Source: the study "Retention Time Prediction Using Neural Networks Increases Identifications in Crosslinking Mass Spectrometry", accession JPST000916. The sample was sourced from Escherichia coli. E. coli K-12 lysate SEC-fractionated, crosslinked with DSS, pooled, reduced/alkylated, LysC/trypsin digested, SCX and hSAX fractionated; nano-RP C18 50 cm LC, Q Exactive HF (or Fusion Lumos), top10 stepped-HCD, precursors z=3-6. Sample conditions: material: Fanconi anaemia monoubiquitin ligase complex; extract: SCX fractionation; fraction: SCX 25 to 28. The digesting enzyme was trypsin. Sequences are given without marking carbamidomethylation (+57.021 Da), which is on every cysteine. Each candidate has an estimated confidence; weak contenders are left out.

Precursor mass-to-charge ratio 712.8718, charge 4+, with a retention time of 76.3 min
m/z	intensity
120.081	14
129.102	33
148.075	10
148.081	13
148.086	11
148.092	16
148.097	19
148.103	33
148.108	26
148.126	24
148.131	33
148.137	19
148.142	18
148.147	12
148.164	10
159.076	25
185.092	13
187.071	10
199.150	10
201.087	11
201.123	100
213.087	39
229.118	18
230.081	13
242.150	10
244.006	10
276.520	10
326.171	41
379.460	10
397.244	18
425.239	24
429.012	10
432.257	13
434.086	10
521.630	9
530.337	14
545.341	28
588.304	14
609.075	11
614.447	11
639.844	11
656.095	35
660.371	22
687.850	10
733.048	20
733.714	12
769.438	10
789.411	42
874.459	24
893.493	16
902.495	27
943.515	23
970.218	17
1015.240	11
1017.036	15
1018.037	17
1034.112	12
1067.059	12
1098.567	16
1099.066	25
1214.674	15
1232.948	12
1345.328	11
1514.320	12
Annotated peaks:
201.123 → a2
229.118 → b2
326.171 → b3
425.239 → int. PDLV
432.257 → y3
545.341 → y4
588.304 → int. PDLVY
660.371 → y5
789.411 → y6
902.495 → y7
943.515 → y16(2+)
1017.036 → y17(2+)
1098.567 → y18(2+)
1099.066 → y18(2+) M+1
1214.674 → y10
Putative peptide: DLPDLVYM(+15.99)TEAEKIQAIIEDIKER (90%)
Mods: oxidation on M8; Calculated mass: 2847.4576 Da; Mass error: +0.2 ppm; Backbone bonds with an ion: 11 of 23; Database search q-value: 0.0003; Taxon: Escherichia coli; Residues whose order the peaks leave open: D1-L2, D4-V6, T9-I14, Q15-I17, K22-R24